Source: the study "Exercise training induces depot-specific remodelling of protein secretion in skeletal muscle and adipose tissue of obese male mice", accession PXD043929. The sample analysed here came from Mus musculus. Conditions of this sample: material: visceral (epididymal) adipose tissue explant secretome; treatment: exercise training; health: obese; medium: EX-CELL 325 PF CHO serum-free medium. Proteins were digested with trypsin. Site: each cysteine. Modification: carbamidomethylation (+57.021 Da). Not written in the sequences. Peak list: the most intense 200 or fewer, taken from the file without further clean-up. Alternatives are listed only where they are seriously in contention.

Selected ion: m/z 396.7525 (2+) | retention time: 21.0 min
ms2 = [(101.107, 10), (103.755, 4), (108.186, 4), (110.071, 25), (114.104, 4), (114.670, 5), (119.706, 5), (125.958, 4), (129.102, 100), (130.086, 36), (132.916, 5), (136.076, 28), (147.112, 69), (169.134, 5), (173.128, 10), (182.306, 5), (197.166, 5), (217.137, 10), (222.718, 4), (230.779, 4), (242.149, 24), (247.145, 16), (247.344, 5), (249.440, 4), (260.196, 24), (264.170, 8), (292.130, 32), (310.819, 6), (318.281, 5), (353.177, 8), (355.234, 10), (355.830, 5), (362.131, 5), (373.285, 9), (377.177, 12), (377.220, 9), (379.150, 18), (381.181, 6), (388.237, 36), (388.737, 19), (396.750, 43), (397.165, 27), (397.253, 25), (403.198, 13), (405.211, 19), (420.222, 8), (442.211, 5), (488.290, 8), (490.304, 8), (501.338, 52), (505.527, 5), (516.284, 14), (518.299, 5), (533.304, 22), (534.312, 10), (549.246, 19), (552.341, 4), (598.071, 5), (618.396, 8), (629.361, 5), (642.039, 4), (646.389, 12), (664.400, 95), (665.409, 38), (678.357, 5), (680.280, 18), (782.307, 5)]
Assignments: 147.112 is y1, 260.196 is y2, 501.338 is y5, 664.400 is y6, 420.222 is b4, 533.304 is b5, 646.389 is b6, 129.102 is y1-H2O, 130.086 is y1-NH3, 403.198 is b4-NH3, 516.284 is b5-NH3, 629.361 is b6-NH3, 101.107 is a1, 264.170 is a2, 618.396 is a6, 388.237 is prec-NH3 2+, 396.750 is prec 2+, 242.149 is int(GAL), 292.130 is int(YGA), 355.234 is int(GALL), 405.211 is int(YGAL), 136.076 is Y immonium, 388.737 is prec-NH3 2+ isotope, 397.253 is prec 2+ isotope, 534.312 is b5 isotope, 665.409 is y6 isotope
Best candidate: KYGALLK
Est. probability: 99%
Modifications: none
Monoisotopic mass: 791.4905 Da
Precursor error: -0.1 ppm
Cleavages seen: 5 of 6
Organism: Mus musculus
Order taken from the database: G3-A4